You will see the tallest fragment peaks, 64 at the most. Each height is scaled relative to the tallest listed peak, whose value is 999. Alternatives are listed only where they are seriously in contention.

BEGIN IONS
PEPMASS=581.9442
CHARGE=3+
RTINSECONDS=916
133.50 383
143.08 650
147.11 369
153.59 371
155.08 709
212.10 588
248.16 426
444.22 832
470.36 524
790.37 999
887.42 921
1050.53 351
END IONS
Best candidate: AASATGAQGAAPGGNGAGETK
Estimated probability: 0.90
Alternatives: none close
PTMs: none; Molecular formula: C69H114N24O29; Monoisotopic mass: 1742.8184 Da; Share of listed intensity explained: 77%; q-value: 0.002; Source protein: Chaperone protein DnaK (dnaK, A0A0K2GDF1); Position in protein: 601-621
Annotation:
* 147.11 = y1
* 248.16 = y2
* 790.37 = y9
* 887.42 = y10
* 444.22 = y10(2+)
* 143.08 = b2
* 212.10 = b3-H2O
* 155.08 = int PG

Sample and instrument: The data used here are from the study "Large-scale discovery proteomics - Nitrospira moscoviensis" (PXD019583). Species sampled: Nitrospira moscoviensis. Enzyme: trypsin. MS/MS acquired on Q Exactive.